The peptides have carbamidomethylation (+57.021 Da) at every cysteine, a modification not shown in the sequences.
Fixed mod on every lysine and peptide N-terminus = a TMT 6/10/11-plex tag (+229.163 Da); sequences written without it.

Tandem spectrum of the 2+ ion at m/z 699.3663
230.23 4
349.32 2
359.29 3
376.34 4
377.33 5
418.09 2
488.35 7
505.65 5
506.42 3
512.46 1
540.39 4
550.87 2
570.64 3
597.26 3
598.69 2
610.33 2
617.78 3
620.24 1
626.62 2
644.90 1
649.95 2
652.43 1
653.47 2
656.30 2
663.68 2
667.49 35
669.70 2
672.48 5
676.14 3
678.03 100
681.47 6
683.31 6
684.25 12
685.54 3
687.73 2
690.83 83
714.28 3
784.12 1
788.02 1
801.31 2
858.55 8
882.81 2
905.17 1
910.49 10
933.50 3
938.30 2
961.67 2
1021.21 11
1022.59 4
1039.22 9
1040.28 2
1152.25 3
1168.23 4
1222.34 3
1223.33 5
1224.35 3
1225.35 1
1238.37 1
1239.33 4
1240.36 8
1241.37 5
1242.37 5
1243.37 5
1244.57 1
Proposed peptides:
#1 FYGSPEELAR, 99%
Mods: only the fixed ones
Elemental formula: C61[13C]4H97N14[15N]O19
Monoisotopic mass: 1396.7190 Da
Explained intensity: 37%
Cleavages seen: 6 of 9
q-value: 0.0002
From protein: Diamine oxidase [copper-containing] (AOC1, P19801)
Fragment assignments: 349.32 = a1, 359.29 = y3, 377.33 = b1, 488.35 = y4, 540.39 = b2, 597.26 = b3, 656.30 = a4, 684.25 = b4, 690.83 = precursor-18^2, 714.28 = y6, 858.55 = y8, 910.49 = b6, 1021.21 = y9 or b7-18, 1039.22 = b7, 1040.28 = b7+i

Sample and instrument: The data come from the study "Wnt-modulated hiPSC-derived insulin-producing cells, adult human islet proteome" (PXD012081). Sample species: Homo sapiens. Sample details: run type: fraction series; material: hiPSC-derived pancreatic endocrine cells and adult pancreatic islets (mixed in TMT pool); extract: basic pH reversed-phase peptide fraction. Proteins were subjected to digestion with trypsin. How were the spectra acquired? On Orbitrap Fusion, using CID. Expect fragment mass errors of up to 0.5 m/z.